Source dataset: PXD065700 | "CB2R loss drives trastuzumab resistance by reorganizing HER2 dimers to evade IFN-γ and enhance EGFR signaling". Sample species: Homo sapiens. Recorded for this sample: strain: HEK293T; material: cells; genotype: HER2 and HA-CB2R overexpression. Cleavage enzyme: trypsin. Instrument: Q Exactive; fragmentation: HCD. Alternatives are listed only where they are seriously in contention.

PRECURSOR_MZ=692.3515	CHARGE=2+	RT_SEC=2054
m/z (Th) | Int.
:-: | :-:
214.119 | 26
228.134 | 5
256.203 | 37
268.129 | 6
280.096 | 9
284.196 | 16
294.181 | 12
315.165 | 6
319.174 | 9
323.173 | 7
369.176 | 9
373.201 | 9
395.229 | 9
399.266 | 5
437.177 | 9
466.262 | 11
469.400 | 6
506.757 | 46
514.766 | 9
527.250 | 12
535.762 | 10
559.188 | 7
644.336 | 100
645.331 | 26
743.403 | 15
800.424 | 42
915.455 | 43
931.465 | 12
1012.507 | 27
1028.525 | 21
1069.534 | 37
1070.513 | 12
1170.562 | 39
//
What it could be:
1. NVTGPDGVPVEGSR | 99%
Modified residues: none | Calculated mass: 1382.6790 Da | Intensity explained: 61% | Cleavages seen: 8 of 13 | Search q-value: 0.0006 | Protein match: Y-box-binding protein 3 (YBX3, P16989) | Neutral mass: 1382.688 Da
Peak identities: 644.336 = y6, 506.757 = y10²⁺, 915.455 = y9, 800.424 = y8, 1170.562 = y12, 1069.534 = y11, 1012.507 = y10, 214.119 = b2, 743.403 = y7, 369.176 = internal PDGV, 319.174 = y3, 315.165 = b3